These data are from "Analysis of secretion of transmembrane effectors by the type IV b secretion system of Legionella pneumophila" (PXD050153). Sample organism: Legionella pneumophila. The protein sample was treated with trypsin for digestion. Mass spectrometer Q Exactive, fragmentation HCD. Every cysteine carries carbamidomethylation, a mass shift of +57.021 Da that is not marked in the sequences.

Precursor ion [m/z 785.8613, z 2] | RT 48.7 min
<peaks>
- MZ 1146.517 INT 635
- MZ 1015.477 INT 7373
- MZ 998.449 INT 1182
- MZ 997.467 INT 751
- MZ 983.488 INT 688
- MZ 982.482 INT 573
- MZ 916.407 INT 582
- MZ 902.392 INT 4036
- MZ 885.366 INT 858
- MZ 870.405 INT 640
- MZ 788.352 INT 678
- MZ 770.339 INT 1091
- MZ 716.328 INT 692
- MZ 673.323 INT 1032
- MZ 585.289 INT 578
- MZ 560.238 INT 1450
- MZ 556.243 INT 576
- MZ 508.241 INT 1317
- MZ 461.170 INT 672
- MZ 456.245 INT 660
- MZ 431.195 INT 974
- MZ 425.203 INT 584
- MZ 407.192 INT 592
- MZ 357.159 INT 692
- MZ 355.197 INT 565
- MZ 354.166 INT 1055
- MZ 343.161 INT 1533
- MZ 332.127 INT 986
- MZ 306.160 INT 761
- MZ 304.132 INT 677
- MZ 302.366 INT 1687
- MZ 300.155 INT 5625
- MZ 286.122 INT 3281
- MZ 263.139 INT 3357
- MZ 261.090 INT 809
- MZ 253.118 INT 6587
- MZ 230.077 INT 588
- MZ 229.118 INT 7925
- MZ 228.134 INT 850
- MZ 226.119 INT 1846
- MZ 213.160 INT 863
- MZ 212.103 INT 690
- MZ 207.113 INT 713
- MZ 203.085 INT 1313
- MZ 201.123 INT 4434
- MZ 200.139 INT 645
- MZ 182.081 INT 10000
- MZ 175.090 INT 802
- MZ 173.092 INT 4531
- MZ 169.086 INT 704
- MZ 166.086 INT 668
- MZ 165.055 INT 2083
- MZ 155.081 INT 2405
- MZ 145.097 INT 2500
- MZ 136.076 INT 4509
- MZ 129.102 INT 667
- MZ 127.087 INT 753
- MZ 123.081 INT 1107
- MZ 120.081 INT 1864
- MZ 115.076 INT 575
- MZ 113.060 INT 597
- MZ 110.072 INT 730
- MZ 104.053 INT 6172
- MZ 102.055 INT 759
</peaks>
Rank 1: VEAMELDNLMATAY - 0.99
Mods: none
Elemental formula: C67H107N15O24S2
Calculated monoisotopic mass: 1569.7055 Da
Error: +1.6 ppm
Share of listed intensity explained: 78%
Source protein: Succinate dehydrogenase flavoprotein subunit (sdhA, A0AAN5KTJ4)
Position in protein: 512-525
Species: Legionella pneumophila
Neutral mass: 1569.708 Da
Cleavage: one end was not made by the enzyme
Ion assignments:
102.055 → immonium E
104.053 → immonium M
136.076 → immonium Y
145.097 → int AT-CO
155.081 → int AT-H2O
173.092 → int AT
175.090 → int AM-CO
182.081 → y1
200.139 → int NL-CO
201.123 → a2
203.085 → int AM
228.134 → int NL
229.118 → b2
230.077 → int DN
253.118 → y2
261.090 → int ME
286.122 → int MAT-H2O
300.155 → b3
304.132 → int MAT
332.127 → int EAM
343.161 → int LDN
354.166 → y3
407.192 → y4-H2O
425.203 → y4
431.195 → b4
456.245 → int LDNL
461.170 → int EAME
556.243 → y5
560.238 → b5
673.323 → b6
770.339 → b7-H2O
788.352 → b7
885.366 → b8-NH3
902.392 → b8
997.467 → b9-H2O
998.449 → b9-NH3
1015.477 → b9
1146.517 → b10